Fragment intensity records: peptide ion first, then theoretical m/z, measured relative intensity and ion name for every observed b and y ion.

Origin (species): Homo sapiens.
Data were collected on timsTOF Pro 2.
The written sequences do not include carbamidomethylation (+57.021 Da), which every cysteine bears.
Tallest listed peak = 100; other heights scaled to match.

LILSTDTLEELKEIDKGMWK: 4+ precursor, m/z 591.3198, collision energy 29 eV
333.192 (100.00) y2
427.292 (13.10) b4
521.254 (63.09) y4
567.802 (25.00) y9++
624.344 (29.76) y10++
649.349 (40.48) y5
753.387 (33.33) y12++
917.966 (94.04) y15++
968.490 (36.91) y16++
1012.006 (14.28) y17++
1505.767 (23.80) y12

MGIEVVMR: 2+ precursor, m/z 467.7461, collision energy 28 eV
306.159 (100.00) y2
405.228 (25.93) y3
504.296 (49.39) y4
633.339 (53.08) y5
746.423 (38.28) y6
803.444 (65.43) y7

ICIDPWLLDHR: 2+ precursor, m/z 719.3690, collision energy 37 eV
274.122 (67.92) b2
312.178 (100.00) y2
387.206 (42.46) b3
427.205 (54.74) y3
502.233 (29.25) b4
540.289 (41.50) y4
653.373 (10.38) y5
785.365 (9.44) b6
839.452 (20.75) y6
936.505 (57.57) y7
1051.532 (24.52) y8
1164.616 (42.46) y9

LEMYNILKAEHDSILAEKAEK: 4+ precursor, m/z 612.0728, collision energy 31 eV
347.193 (86.13) y3
374.174 (13.89) b3
475.287 (29.17) y4
604.330 (15.28) y5
675.367 (29.17) y6
764.365 (31.93) b6
784.918 (34.72) y14++
788.451 (15.28) y7
841.460 (37.50) y15++
898.002 (65.28) y16++
901.535 (100.00) y8
921.477 (30.57) b16++
955.023 (29.17) y17++
1103.594 (15.28) y10
1240.653 (30.57) y11
1369.696 (80.57) y12

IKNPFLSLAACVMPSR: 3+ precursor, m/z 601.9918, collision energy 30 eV
356.229 (12.08) b3
359.204 (71.44) y3
400.737 (41.75) b7++
490.244 (100.00) y4
492.797 (47.24) b9++
528.316 (52.73) b10++
589.313 (46.14) y5
600.350 (75.83) b5
713.434 (13.18) b6
749.343 (95.61) y6
800.466 (52.73) b7
820.380 (97.80) y7
891.418 (40.65) y8
913.551 (61.52) b8
1055.625 (12.08) b10

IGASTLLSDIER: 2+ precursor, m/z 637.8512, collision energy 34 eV
417.246 (52.05) y3
430.230 (18.18) b5
532.273 (19.01) y4
543.314 (18.18) b6
619.305 (83.45) y5
732.389 (100.00) y6
845.473 (16.53) y7
858.457 (22.31) b9
946.520 (36.35) y8
1033.552 (52.05) y9
1104.589 (28.93) y10
1161.611 (18.18) y11

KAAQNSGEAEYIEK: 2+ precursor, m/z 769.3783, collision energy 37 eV
276.155 (75.00) y2
389.239 (83.69) y3
399.235 (38.04) b4
513.278 (63.04) b5
552.303 (59.77) y4
681.345 (13.05) y5
752.383 (50.00) y6
786.374 (100.00) b8
881.425 (27.17) y7
938.447 (72.80) y8
986.454 (42.38) b10
1025.479 (52.20) y9
1139.521 (36.96) y10
1149.517 (50.00) b11
1262.601 (48.90) b12
1267.580 (27.17) y11
1338.617 (22.83) y12
1391.644 (10.87) b13

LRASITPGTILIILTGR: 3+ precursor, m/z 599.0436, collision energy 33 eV
175.119 (27.44) y1
333.188 (21.57) y3
341.230 (5.39) b3
370.227 (31.37) b7++
428.262 (27.44) b4
446.272 (37.74) y4
449.261 (24.51) b9++
500.332 (9.80) y9++
505.803 (25.00) b10++
541.346 (11.77) b5
559.356 (100.00) y5
642.393 (22.55) b6
672.440 (19.60) y6
785.524 (49.51) y7
796.468 (28.44) b8
897.515 (21.08) b9
999.656 (5.88) y9
1010.599 (28.93) b10
1056.678 (19.60) y10
1123.683 (18.14) b11
1236.767 (20.59) b12

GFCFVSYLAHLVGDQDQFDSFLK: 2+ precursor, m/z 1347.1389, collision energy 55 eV
494.297 (94.53) y4
609.324 (100.00) y5
611.265 (70.90) b5
1127.537 (18.18) y9
1182.540 (83.64) b10
1394.693 (36.35) b12

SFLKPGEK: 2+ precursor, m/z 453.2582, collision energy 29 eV
276.155 (21.72) y2
333.177 (44.07) y3
430.230 (100.00) y4
476.287 (33.54) b4
558.325 (100.00) y5
671.409 (90.14) y6
818.477 (15.78) y7